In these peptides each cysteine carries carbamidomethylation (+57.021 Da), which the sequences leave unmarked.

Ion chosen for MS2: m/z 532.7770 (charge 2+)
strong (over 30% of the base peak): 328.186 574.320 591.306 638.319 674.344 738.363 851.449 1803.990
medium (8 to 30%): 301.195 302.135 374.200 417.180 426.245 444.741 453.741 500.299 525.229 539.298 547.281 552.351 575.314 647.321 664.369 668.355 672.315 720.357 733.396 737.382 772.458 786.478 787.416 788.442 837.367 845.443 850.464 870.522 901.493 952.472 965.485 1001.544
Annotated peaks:
328.186: b3
374.200: y4-CH4SO
525.229: y5
574.320: y6-CH4SO
638.319: y6
720.357: y7-NH3
737.382: y7
850.464: y8
901.493: y9-CH4SO
965.485: y9
Proposed sequence: VDLVISSM[Oxidation]GK (probable)
Modifications: oxidation on M8
Formula: C45H81N11O16S
Mass error: -17.7 ppm
Explained intensity: 30%
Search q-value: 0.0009
Precursor neutral mass: 1063.539 Da
Residues whose order the peaks leave open: S6-K10

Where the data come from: Enzymatic digestion was performed using trypsin. MS instrument: timsTOF Pro.